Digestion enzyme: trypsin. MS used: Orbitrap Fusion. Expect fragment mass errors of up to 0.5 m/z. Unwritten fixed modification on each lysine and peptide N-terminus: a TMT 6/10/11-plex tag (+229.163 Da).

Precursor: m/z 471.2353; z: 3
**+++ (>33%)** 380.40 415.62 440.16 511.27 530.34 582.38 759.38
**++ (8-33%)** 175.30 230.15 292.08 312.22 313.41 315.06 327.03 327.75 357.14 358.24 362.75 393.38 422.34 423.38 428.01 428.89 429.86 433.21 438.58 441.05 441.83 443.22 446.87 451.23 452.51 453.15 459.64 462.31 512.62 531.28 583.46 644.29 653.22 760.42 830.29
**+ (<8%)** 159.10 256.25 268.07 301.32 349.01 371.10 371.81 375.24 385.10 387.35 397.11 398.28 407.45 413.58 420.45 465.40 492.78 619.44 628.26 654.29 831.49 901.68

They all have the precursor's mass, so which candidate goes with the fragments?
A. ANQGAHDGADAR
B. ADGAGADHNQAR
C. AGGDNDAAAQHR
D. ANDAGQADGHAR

It's C: AGGDNDAAAQHR.

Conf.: 99%
Annotation:
175.30 y1
256.25 y4++
301.32 b1
312.22 y2
380.40 b6++
387.35 a3
415.62 b7++
440.16 y3
441.05 y3 isotope
441.83 y8++
451.23 b8++
465.40 precursor-H2O+++
511.27 y4
530.34 b4
531.28 b4 isotope
582.38 y5
583.46 y5 isotope
619.44 b11++
644.29 b5
653.22 y6
654.29 y6 isotope
759.38 b6
760.42 b6 isotope
830.29 b7
831.49 b7 isotope